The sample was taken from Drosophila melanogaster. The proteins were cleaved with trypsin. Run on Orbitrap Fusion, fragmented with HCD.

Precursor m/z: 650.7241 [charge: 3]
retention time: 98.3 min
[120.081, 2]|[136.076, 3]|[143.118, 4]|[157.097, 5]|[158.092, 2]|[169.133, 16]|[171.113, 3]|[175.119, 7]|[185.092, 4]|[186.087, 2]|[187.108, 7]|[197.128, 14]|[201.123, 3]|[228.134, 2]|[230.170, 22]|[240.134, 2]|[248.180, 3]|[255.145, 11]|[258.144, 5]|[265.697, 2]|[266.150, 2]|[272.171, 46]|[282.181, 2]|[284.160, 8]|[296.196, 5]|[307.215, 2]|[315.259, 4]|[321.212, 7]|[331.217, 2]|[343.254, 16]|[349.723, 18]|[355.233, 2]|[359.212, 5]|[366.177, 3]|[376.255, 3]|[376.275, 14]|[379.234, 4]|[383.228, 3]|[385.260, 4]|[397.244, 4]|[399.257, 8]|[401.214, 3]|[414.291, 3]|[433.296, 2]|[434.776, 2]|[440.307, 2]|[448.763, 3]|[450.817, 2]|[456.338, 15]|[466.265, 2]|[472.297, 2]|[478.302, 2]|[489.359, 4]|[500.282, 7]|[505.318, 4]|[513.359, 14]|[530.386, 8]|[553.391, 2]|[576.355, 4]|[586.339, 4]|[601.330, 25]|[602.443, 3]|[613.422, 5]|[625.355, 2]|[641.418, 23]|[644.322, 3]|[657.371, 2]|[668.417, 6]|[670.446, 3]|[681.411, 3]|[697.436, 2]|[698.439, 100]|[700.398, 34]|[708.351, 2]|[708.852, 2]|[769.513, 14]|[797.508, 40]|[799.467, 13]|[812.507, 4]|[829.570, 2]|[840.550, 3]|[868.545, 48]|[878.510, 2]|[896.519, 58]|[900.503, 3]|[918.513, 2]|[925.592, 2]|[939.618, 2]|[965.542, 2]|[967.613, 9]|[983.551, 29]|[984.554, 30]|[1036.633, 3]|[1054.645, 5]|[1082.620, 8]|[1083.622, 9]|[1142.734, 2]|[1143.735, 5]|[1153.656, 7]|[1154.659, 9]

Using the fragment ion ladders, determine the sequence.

The neutral mass calculated from the precursor m/z 650.7241 and charge 3+ is 1949.150 Da.

y series, C-terminal end first, starting from the mass of water plus a proton (19.018):
y1 175.119: +156.101 = R
y2 272.171: +97.052 = P
y3 401.214: +129.043 = E
y4 500.282: +99.068 = V
y5 601.330: +101.048 = T
y6 700.398: +99.068 = V
y7 799.467: +99.069 = V
y8 896.519: +97.052 = P
y9 983.551: +87.032 = S
y10 1082.620: +99.069 = V
y11 1153.656: +71.036 = A
What remains between the final y ion and the whole peptide (MH+)? 796.50 = a gap (residues unknown)

In the b series, reading runs from the N-terminus and begins at a proton (1.007):
b1 343.254: +342.247 = L/I with the terminal +229.16
b2 456.338: +113.084 = L/I
b3 513.359: +57.021 = G
b4 641.418: +128.059 = Q
b5 698.439: +57.021 = G
b6 797.508: +99.069 = V
b7 868.545: +71.037 = A
b8 967.613: +99.068 = V
b9 1054.645: +87.032 = S

The matched peptide reads [TMT6plex]-LLGQGVAVSPVVTVEPR and has a calculated mass of 1949.151 Da. The masses do not tell L from I, so that choice is not read from the ladders.

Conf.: very high, 99%
Ion assignments: 698.439 -> b(5)+, 896.519 -> y(8)+, 868.545 -> b(7)+, 272.171 -> y(2)+, 797.508 -> b(6)+, 700.398 -> y(6)+, 984.554 -> y(9)+ isotope, 983.551 -> y(9)+, 601.330 -> y(5)+, 641.418 -> b(4)+, 230.170 -> cleaved tag, 169.133 -> PV-CO internal, 343.254 -> b(1)+, 456.338 -> b(2)+, 197.128 -> PV internal, 513.359 -> b(3)+, 769.513 -> a(6)+, 799.467 -> y(7)+, 255.145 -> y(2)-NH3+, 1154.659 -> y(11)+ isotope, 1083.622 -> y(10)+ isotope, 967.613 -> b(8)+, 399.257 -> VVTV internal, 1082.620 -> y(10)+, 284.160 -> VSP internal, 175.119 -> y(1)+, 1153.656 -> y(11)+, 187.108 -> VS internal, 500.282 -> y(4)+, 296.196 -> PVV internal, 1054.645 -> b(9)+, 258.144 -> AVS internal, 613.422 -> a(4)+, 157.097 -> GV internal, 315.259 -> a(1)+, 185.092 -> SP internal, 143.118 -> LG-CO internal, 397.244 -> PVVT internal, 171.113 -> LG internal, 201.123 -> VT internal, 840.550 -> a(7)+, 401.214 -> y(3)+, 681.411 -> b(5)-NH3+, 1036.633 -> b(9)-H2O+, 448.763 -> y(8)++, 383.228 -> VSPV internal, 670.446 -> a(5)+, 625.355 -> PVVTVE internal, 240.134 -> AVS-H2O internal, 186.087 -> GQ internal, 266.150 -> VSP-H2O internal, 158.092 -> y(1)-NH3+, 878.510 -> y(8)-H2O+, 228.134 -> GVA internal, 939.618 -> a(8)+, 965.542 -> y(9)-H2O+